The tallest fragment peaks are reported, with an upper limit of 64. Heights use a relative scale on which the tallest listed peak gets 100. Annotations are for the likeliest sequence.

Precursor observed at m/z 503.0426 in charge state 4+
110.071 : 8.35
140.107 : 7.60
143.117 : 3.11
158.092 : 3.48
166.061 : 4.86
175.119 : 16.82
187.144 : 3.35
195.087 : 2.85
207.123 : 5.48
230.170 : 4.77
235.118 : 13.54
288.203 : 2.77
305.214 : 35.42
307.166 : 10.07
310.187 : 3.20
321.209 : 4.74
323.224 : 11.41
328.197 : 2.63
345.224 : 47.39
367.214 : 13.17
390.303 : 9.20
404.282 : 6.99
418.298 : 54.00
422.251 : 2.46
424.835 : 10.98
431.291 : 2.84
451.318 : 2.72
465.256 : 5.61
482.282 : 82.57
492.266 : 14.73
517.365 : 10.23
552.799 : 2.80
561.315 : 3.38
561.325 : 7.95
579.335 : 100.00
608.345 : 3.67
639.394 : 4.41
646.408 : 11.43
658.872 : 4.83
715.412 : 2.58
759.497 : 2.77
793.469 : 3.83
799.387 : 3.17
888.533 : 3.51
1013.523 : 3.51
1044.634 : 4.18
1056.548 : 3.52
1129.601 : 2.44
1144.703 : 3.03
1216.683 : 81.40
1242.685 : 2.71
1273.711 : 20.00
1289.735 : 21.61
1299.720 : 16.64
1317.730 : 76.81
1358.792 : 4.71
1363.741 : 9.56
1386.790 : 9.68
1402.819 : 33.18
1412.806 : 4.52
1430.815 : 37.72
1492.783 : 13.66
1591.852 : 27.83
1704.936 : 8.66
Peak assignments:
175.119	y(1)+
288.203	y(2)+
345.224	y(3)+
482.282	y(4)+
579.335	y(5)+
793.469	y(7)+
561.315	y(10)++
1363.741	y(12)+
1492.783	y(13)+
1591.852	y(14)+
418.298	b(1)+
517.365	b(2)+
646.408	b(3)+
759.497	b(4)+
888.533	b(5)+
1044.634	b(6)+
1216.683	b(8)+
1317.730	b(9)+
1430.815	b(10)+
158.092	y(1)-NH3+
328.197	y(3)-NH3+
465.256	y(4)-NH3+
552.799	y(10)-NH3++
1299.720	b(9)-H2O+
1412.806	b(10)-H2O+
1704.936	b(13)-NH3+
390.303	a(1)+
1289.735	a(9)+
1402.819	a(10)+
195.087	internal HG
207.123	internal PH-CO
235.118	internal PH
110.071	imm. H
305.214	intact tag
Rank 1: [+304.2071]-LVELERGDTLPHGLR, 99%
Chemical formula: C82[13C]7H150N24[15N]2O26; Precursor error: +1.1 ppm; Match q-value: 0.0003; Source protein: Collagen alpha-5(VI) chain (Col6a5, A6H584); Protein positions: 2211-2225; Protein's organism: Mus musculus; Residues the ladder does not order: G7-D8

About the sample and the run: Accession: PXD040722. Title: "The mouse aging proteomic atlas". Species: Mus musculus. Proteomic atlas of aging across eight mouse tissues (aorta, brain, heart, kidney, liver, lung, gastrocnemius muscle, abdominal skin) from male mice aged 6, 15, 24 and 30 months, with 4 biological replicates per age. Whole-tissue lysates and, for five tissues, a low-soluble protein-enriched fraction were analysed with TMT16plex labelling, so each multiplexed run combines all ages. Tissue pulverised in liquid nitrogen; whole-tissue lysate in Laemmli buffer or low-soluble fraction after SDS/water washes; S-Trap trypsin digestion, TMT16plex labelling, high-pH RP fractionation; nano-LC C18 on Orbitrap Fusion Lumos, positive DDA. Sample details: strain: C57BL/6J; genotype: wild type; mixed in run: ages 6, 15, 24 and 30 months. Proteins were digested with trypsin. Analysis was carried out on Orbitrap Fusion Lumos.